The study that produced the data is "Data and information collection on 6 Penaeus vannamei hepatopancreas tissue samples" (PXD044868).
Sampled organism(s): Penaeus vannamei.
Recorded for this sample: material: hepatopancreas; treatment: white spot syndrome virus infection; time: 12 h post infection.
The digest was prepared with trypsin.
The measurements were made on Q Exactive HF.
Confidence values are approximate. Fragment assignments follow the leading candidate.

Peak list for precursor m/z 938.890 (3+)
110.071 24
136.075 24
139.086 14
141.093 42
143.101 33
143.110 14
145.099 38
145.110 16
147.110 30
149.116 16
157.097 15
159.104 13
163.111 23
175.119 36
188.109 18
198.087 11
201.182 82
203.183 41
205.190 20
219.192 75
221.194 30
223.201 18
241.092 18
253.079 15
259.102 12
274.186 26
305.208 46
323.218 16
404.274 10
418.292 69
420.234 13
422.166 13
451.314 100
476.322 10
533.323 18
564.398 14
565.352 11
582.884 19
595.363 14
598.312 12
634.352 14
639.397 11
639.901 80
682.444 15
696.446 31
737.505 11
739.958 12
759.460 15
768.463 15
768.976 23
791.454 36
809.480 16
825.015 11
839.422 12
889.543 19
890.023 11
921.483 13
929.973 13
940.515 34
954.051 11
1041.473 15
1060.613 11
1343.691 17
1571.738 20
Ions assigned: 451.31 is y1 +K(itraq8), 564.40 is y2 +I, 809.48 is y4 +NM, 737.51 is b1 +(itraq8)-K(itraq8), 476.32 is b3(2+) +LT, 582.88 is b5(2+) +VN, 639.90 is b6(2+) +N, 696.45 is b7(2+) +I, 739.96 is b8(2+) +S, 768.46 is b9(2+) +G, 825.02 is b10(2+) +I, 889.54 is b11(2+) +E, 954.05 is b12(2+) +E, 1060.61 is b14(2+) +VN, 759.46 is b9-H2O(2+)
ID: (itraq8)-K(itraq8)LTVNNISGIEEVNMIK(itraq8) (0.99)
PTMs: an iTRAQ 8-plex tag on the N-terminus, an iTRAQ 8-plex tag on K1 and an iTRAQ 8-plex tag on K17
Elemental formula: C103[13C]21H216N31[15N]3O36S
Cleavages seen: 14 of 16
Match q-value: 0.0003
Protein match: Transcription factor BTF3 (C7M84_019197, A0A3R7LS46)
Organism: Penaeus vannamei
Precursor neutral mass: 2813.648 Da
Order not shown by the fragments: L2-T3, V4-N5